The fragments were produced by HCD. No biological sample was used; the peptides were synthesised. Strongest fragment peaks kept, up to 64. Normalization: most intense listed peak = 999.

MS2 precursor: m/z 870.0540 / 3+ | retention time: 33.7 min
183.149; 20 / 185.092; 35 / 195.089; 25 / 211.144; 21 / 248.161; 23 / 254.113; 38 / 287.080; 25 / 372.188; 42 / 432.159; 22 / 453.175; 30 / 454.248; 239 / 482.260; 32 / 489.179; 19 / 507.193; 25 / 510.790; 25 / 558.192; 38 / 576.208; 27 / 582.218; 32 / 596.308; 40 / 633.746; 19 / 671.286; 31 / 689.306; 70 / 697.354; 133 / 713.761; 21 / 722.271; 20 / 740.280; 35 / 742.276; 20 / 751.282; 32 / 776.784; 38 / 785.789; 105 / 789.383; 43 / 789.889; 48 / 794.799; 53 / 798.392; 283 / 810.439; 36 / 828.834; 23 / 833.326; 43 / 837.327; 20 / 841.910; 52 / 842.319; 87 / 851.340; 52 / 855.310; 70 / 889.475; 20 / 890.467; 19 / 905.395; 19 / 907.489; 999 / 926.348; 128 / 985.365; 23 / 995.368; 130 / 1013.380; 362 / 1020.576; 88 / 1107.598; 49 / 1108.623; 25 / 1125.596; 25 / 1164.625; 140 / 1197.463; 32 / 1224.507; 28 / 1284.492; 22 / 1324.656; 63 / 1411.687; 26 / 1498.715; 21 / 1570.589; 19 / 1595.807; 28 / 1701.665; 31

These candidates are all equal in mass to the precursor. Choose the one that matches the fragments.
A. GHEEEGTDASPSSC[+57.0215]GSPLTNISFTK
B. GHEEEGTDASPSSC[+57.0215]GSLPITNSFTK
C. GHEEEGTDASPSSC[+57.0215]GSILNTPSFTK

Answer: B

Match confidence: very strong
Fragment assignments: internal LP-CO at 183.149, internal SP at 185.092, b2 at 195.089, internal LP at 211.144, y2 at 248.161, b4 at 453.175, y8 2+ at 454.248, y4 at 482.260, internal PSSC[+57.0215]G at 489.179, b10 2+ at 507.193, y9 2+ at 510.790, internal PSSC[+57.0215]GS at 576.208, b5 at 582.218, y5 at 596.308, b13-H2O 2+ at 633.746, y6 at 697.354, b14-H2O 2+ at 713.761, b7-H2O at 722.271, b7 at 740.280, b15-H2O 2+ at 742.276, b15 2+ at 751.282, b16-H2O 2+ at 785.789, y15-H2O 2+ at 789.383, y15-NH3 2+ at 789.889, b16 2+ at 794.799, y15 2+ at 798.392, y7 at 810.439, y16 2+ at 841.910, b17-H2O 2+ at 842.319, b17 2+ at 851.340, b8 at 855.310, y8-H2O at 889.475, y8-NH3 at 890.467, y8 at 907.489, b9 at 926.348, b10-H2O at 995.368, b10 at 1013.380, y9 at 1020.576, y10 at 1107.598, y11 at 1164.625, b12 at 1197.463, b13 at 1284.492, y12 at 1324.656, y13 at 1411.687, y14 at 1498.715, b16-H2O at 1570.589, b17 at 1701.665